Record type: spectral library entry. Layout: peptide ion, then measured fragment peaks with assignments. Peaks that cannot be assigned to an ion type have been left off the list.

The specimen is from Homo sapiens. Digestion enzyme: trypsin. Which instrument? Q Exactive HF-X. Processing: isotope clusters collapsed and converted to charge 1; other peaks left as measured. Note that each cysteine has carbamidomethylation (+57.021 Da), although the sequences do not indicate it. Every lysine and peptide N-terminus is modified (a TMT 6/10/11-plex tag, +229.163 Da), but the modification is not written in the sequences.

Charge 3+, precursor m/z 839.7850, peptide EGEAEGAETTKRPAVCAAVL
(102.055, 4) = Imm-E
(230.171, 40) = whole tag
(231.171, 6) = y2
(258.109, 4) = int GEA
(303.113, 5) = int CAA
(331.219, 5) = a1
(359.214, 10) = b1
(545.279, 8) = b3
(616.316, 4) = b4
(745.358, 6) = b5
(802.380, 4) = b6
(873.417, 4) = b7
(1002.461, 4) = b8
(1700.893, 6) = b12-17
(1717.917, 5) = b12
(1772.997, 4) = y15
(1868.981, 5) = b14-17
(2117.114, 8) = a16
(2145.110, 18) = b16
(2159.142, 5) = y19
(2188.151, 32) = a17
(2216.147, 35) = b17
(2259.188, 33) = a18
(2270.171, 4) = b18-17
(2287.184, 51) = b18
(2358.256, 11) = a19
(2386.252, 17) = b19
(2517.351, 100) = precursor
Estimated confidence: 99%

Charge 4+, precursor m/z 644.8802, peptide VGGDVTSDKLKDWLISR
(112.087, 8) = Imm-R-17
(158.093, 8) = y1-17
(159.092, 11) = Imm-W
(173.129, 5) = int VT-28
(175.120, 42) = y1
(201.124, 7) = int VT
(230.171, 100) = whole tag
(245.125, 8) = y2-17
(262.152, 10) = y2
(301.245, 16) = a1
(329.239, 15) = b1
(375.236, 6) = y3
(386.261, 6) = b2
(488.319, 7) = y4
(558.310, 48) = b4
(657.377, 14) = b5
(674.401, 68) = y5
(943.638, 7) = int DKLK
(960.487, 19) = b8
(1617.030, 38) = y9
(1819.088, 6) = y11
(1903.117, 75) = b12
(1920.134, 8) = y12
(2019.206, 23) = y13
(2089.197, 20) = b13
(2174.284, 10) = a14
(2202.279, 18) = b14
(2248.274, 49) = y16
(2315.362, 6) = b15
Estimated confidence: 99%

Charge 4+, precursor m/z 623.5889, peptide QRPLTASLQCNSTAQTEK
(101.071, 18) = Imm-Q
(102.055, 5) = Imm-E
(133.043, 17) = Imm-C(cam)
(200.103, 5) = int AQ
(230.171, 38) = whole tag
(275.082, 8) = int CN
(376.277, 53) = y1
(487.309, 8) = y2-18
(505.320, 34) = y2
(606.368, 45) = y3
(716.416, 10) = y4-18
(717.400, 13) = y4-17
(734.427, 16) = y4
(787.452, 4) = y5-18
(793.415, 4) = b12^2
(805.464, 13) = y5
(896.553, 6) = b6
(955.591, 8) = a7
(965.576, 12) = b7-18
(983.586, 54) = b7
(1068.676, 30) = a8
(1078.658, 7) = b8-18
(1096.670, 65) = b8
(1196.735, 27) = a9
(1224.730, 100) = b9
(1356.765, 21) = a10
(1384.760, 28) = b10
(1481.779, 4) = b11-17
(1498.804, 30) = b11
(1567.824, 18) = b12-18
(1668.872, 9) = b13-18
Estimated confidence: 98%